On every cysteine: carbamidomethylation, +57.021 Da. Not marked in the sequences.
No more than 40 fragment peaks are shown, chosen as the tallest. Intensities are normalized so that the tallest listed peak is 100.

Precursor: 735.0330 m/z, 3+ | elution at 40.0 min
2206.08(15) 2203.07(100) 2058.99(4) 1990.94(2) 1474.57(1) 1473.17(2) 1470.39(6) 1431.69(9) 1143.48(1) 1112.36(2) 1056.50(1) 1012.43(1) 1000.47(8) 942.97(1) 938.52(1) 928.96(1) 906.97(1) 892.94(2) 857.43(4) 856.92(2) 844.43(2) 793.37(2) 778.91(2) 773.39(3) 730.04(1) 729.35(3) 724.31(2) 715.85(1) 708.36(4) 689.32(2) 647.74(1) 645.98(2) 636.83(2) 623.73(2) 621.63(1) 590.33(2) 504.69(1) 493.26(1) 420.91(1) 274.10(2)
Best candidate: GRPIYADAFRPGNPAEATDGK
Reliability: 90%
Next best: none in contention
PTMs: none
Elemental formula: C96H147N29O31
Calculated mass: 2202.0818 Da
Explained intensity: 62%
Bonds covered: 7 of 20
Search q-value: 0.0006
Measured neutral mass: 2202.077 Da
Order not shown by the fragments: G1-D7, F9-R10, P11-N13, P14-E16, A17-T18, G20-K21
Fragment annotation: 708.36 b13^2, 715.85 y14^2, 729.35 p-17^3, 773.39 b7, 844.43 b8, 856.92 b16^2, 942.97 b18^2, 1000.47 b19^2, 1056.50 y11, 2203.07 p

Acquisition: For digestion, trypsin was used. Spectrometer: timsTOF Pro.